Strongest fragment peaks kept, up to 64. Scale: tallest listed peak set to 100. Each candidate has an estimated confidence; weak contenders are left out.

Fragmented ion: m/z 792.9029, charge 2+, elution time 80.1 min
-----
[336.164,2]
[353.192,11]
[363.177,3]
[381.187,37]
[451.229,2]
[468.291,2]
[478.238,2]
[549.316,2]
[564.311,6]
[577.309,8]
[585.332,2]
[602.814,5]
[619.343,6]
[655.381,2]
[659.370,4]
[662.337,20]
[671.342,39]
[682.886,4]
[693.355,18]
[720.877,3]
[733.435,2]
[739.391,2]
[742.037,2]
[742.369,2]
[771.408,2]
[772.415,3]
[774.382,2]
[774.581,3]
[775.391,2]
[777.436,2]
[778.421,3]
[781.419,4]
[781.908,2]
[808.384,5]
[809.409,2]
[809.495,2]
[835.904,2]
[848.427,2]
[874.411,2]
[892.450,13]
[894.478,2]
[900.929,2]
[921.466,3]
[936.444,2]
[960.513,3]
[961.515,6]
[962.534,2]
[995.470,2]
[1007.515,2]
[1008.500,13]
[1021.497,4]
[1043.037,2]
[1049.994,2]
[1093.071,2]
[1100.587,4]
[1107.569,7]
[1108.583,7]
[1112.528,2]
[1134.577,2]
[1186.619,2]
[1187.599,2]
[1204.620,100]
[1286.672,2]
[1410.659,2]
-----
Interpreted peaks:
y10: 1204.620
y11 2+: 671.342
b4: 381.187
y11-H2O 2+: 662.337
y5: 693.355
b9: 892.450
y8: 1008.500
a4: 353.192
b6: 577.309
y9: 1107.569
y4: 564.311
y10 2+: 602.814
y6: 808.384
b10: 1021.497
y12 2+: 720.877
y7: 921.466
b4-H2O: 363.177
y10-H2O: 1186.619
y10-NH3: 1187.599
y3: 451.229
b5: 478.238
b11: 1134.577
a6: 549.316
Candidate peptides:
1) SGVHPVSLDELFQ[+0.9840]R - 98%
PTMs: deamidation on Q13; Theoretical neutral mass: 1583.7944 Da; Precursor mass error: -2.0 ppm; Share of listed intensity explained: 75%; Precursor neutral mass: 1583.791 Da

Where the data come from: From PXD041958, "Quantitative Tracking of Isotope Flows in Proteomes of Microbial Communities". Recorded for this sample: organism: acid mine drainage microbial community; material: biofilm; time: time point 0; setting: laboratory bioreactor, 40 °C, aerobic. Enzyme: trypsin. Run on LTQ Orbitrap Velos, fragmented with CID.